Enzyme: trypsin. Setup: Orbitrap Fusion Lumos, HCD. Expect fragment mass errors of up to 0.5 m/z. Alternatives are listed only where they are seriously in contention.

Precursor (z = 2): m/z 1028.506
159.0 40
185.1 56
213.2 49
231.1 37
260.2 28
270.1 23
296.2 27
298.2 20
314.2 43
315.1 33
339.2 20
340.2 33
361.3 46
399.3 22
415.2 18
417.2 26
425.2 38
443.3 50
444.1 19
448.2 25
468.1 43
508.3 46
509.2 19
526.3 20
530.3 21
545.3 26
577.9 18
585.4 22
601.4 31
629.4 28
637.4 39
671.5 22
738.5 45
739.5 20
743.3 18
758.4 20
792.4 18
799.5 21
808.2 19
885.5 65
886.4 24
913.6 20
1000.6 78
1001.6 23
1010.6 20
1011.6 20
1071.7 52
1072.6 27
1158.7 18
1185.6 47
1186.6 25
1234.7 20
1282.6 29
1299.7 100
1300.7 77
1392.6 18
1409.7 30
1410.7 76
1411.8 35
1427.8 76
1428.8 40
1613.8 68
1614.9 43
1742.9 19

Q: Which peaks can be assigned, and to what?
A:
ion	m/z
y2 +LK	260.2
y3 +T	361.3
y4 +F	508.3
y5 +E	637.4
y6 +T	738.5
y7 +F	885.5
y8 +D	1000.6
y9 +A	1071.7
y10 +N	1185.6
y11 +N	1299.7
y12 +Q	1427.8
y13 +W	1613.8
y14 +E	1742.9
b2 +LV	213.2
b3 +T	314.2
b4 +E	443.3
b5 +W	629.4
y11-NH3	1282.6
y12-H2O	1409.7
y12-NH3	1410.7
y15-H2O(2+)	913.6
b3-H2O	296.2
b4-H2O	425.2
a2	185.1
a4	415.2
a5	601.4
W immonium	159.0
b4 iso1	444.1
y4 iso1	509.2
y7 iso1	886.4
y8 iso1	1001.6
y9 iso1	1072.6
y10 iso1	1186.6
y11 iso1	1300.7
y12-NH3 iso1	1411.8
y12 iso1	1428.8
y13 iso1	1614.9

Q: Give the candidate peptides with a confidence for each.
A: LVTEWQNNADFTEFTLK (confidence 0.99)

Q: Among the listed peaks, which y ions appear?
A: y2, y3, y4, y5, y6, y7, y8, y9, y10, y11, y12, y13 and y14.

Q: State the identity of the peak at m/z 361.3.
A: Peak at m/z 361.3, assigned y3: the last 3 residues (TLK), charge 1+.

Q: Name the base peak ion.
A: m/z 1299.7, ion y11, the last 11 residues (NNADFTEFTLK), charge 1+.